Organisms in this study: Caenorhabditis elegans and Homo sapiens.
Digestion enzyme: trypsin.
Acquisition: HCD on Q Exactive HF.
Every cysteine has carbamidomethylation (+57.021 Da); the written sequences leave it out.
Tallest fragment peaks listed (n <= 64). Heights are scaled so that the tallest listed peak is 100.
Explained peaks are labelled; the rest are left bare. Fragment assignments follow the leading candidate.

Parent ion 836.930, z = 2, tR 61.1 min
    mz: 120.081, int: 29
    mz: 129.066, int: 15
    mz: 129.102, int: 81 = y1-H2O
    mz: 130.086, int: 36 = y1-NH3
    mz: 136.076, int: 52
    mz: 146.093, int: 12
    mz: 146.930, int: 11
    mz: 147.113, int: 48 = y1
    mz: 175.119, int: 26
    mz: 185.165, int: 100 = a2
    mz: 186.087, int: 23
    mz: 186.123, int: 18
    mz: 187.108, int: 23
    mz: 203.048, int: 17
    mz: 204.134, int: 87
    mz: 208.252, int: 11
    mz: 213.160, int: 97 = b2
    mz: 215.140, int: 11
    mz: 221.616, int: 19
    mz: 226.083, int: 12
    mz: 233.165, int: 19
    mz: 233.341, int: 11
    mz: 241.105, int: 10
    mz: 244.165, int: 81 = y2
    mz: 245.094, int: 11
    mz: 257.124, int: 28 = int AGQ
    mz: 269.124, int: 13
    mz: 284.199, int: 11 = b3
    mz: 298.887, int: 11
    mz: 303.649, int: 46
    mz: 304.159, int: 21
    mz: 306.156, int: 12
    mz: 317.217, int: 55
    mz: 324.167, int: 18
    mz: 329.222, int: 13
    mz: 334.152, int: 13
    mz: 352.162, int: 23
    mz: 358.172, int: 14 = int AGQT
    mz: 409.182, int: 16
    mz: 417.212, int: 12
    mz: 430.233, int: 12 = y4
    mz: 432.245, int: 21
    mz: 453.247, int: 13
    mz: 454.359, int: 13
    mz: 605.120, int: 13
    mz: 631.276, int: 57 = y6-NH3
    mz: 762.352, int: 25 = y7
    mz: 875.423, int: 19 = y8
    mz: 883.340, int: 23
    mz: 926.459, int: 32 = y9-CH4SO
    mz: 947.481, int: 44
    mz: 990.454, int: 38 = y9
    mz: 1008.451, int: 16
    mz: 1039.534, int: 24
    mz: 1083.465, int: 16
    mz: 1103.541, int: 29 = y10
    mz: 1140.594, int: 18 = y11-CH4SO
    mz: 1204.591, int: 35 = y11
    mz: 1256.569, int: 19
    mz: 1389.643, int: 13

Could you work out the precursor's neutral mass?
In daltons, 1671.845, from (m/z − 1.00728) × 2.

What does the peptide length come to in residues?
Peptide length = 16 residues.

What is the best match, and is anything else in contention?
VLAGQTLDINM[Oxidation]AGEPK
Chance of being right: 0.99

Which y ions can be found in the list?
y1, y2, y4, y7, y8, y9, y10 and y11.